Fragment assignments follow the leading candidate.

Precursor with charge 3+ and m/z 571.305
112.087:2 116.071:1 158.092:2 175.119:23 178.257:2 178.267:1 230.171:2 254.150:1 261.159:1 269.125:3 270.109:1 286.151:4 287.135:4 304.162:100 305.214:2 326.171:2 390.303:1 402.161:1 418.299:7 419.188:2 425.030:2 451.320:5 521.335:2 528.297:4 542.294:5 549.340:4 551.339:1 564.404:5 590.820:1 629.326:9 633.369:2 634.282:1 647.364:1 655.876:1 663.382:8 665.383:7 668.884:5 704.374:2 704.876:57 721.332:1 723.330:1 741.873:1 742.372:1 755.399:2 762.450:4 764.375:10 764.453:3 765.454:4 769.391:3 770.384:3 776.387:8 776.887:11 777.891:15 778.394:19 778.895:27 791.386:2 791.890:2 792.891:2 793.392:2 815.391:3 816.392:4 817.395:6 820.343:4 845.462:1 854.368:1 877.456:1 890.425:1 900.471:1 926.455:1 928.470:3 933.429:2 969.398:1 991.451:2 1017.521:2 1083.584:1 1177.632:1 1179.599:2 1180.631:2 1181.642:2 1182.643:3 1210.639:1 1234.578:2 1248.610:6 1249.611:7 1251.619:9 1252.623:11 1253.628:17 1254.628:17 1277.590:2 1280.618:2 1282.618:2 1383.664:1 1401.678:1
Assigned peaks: 112.087 -> R-17 immonium, 158.092 -> y1-17, 175.119 -> y1, 286.151 -> y2-18, 287.135 -> y2-17, 304.162 -> y2, 305.214 -> tag ion, 326.171 -> int(PID), 390.303 -> a1, 402.161 -> y3-17, 418.299 -> b1, 419.188 -> y3, 549.340 -> b2, 629.326 -> y5, 663.382 -> b3, 762.450 -> b4, 820.343 -> y7-17, 933.429 -> y8-17, 1083.584 -> b7, 1180.631 -> b8, 1181.642 -> b8 iso1, 1182.643 -> b8 iso2, 1277.590 -> y11-17
Shortlist: {"[TMTpro]-IMNVIGEPIDER with a sodium ion in place of a proton (+21.982 Da); the site is not settled": "high, 90%"}
From protein: ATP synthase F(1) complex catalytic subunit beta, mitochondrial (Atp5f1b, P56480); Residues: 144-155

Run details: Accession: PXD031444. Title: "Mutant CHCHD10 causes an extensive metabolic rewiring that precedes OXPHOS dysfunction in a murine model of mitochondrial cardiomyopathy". The material is from Mus musculus. Sample details: material: heart. enzyme=trypsin. The peptide ions were fragmented by HCD; the mass spectrometer was Orbitrap Fusion Lumos.